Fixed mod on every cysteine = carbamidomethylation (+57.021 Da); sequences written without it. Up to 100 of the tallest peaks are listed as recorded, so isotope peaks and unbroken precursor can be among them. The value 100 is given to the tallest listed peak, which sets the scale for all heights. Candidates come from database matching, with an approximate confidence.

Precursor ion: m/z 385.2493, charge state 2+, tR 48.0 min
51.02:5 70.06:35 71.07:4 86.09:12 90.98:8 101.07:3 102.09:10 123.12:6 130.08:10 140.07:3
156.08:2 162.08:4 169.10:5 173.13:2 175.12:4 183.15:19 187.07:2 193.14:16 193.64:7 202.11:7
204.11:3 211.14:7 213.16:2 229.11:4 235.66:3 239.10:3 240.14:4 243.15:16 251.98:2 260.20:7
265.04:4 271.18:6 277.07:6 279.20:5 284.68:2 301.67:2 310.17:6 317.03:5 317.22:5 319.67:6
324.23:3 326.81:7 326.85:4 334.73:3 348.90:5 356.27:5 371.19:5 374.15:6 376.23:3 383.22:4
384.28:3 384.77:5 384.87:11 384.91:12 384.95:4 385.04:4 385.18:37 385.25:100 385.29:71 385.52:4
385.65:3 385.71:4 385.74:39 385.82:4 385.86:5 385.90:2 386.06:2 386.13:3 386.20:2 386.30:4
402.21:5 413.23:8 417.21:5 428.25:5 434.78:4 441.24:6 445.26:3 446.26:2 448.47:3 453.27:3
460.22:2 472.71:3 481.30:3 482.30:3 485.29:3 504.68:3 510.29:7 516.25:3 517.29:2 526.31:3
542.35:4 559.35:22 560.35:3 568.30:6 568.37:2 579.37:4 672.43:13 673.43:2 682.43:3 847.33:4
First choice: PLIEGLK
Estimated probability: 85%
Other possibilities: nothing close
Formula: C36H64N8O10
Precursor error: +12.3 ppm
Matched intensity: 37%
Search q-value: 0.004
Source protein: NAD-dependent epimerase/dehydratase family protein (nolA_2, I3R0T6)
Species: Haloferax mediterranei
Neutral mass: 768.484 Da
Residues the ladder does not order: L6-K7
Annotated peaks: 260.20 y2 +LK | 317.22 y3 +G | 559.35 y5 +IE | 672.43 y6 +L | 211.14 b2 +PL | 324.23 b3 +I | 453.27 b4 +E | 510.29 b5 +G | 130.08 y1-NH3 | 428.25 y4-H2O | 271.18 y5-H2O++ | 193.14 b2-H2O | 183.15 a2 | 482.30 a5 | 376.23 precursor-H2O++ | 385.25 precursor++ | 70.06 imm. P | 86.09 imm. L/I | 560.35 y5 iso1 | 673.43 y6 iso1

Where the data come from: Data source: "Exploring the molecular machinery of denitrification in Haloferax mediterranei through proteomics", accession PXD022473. The sample was taken from Haloferax mediterranei ATCC 33500. Sample conditions: strain: R-4 (ATCC 33500); material: membrane fraction (detergent micelles); genotype: wild type; treatment: anaerobic with 50 mM nitrate (denitrifying); time: 6 days anaerobic incubation; medium: 20% salt water with 0.5% yeast extract; extract: Triton X-100 solubilised membrane proteins; method: reversed-phase peptide LC, positive ESI QTOF, Auto MS/MS. Digested with trypsin. How were the ions fragmented? By CID.